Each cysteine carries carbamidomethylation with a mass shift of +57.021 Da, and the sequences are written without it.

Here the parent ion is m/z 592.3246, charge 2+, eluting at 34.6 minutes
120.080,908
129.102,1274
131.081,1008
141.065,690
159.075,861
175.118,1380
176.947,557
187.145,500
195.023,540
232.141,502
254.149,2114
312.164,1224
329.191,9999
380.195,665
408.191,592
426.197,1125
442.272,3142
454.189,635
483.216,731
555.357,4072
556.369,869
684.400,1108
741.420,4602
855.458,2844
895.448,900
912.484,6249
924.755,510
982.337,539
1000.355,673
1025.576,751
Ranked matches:
#1 GTLGNGELLPGR: 0.99
Mods: none
Chemical formula: C50H86N16O17
Calculated mass: 1182.6357 Da
Mass error: -0.9 ppm
Matched intensity: 82%
Cleavages seen: 9 of 11
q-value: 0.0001
Neutral mass: 1182.635 Da
Explained peaks:
| m/z | ion |
|---|---|
| 175.118 | y1 |
| 232.141 | y2 |
| 329.191 | y3 |
| 442.272 | y4 |
| 555.357 | y5 |
| 684.400 | y6 |
| 741.420 | y7 |
| 912.484 | y9 |
| 1025.576 | y10 |
| 159.075 | b2 |
| 855.458 | b9 |
| 312.164 | y3-NH3 |
| 141.065 | b2-H2O |
| 254.149 | b3-H2O |
| 426.197 | b5-NH3 |
| 483.216 | b6-NH3 |
| 131.081 | a2 |

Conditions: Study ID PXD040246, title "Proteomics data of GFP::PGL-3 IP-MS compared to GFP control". Sample source (organism): Caenorhabditis elegans. Experimental condition: material: embryos; treatment: heat stress (26 °C); extract: GFP-Trap immunoprecipitation. Proteins were cut into peptides with trypsin. The peptide ions were fragmented by HCD; the mass spectrometer was Orbitrap Exploris 480.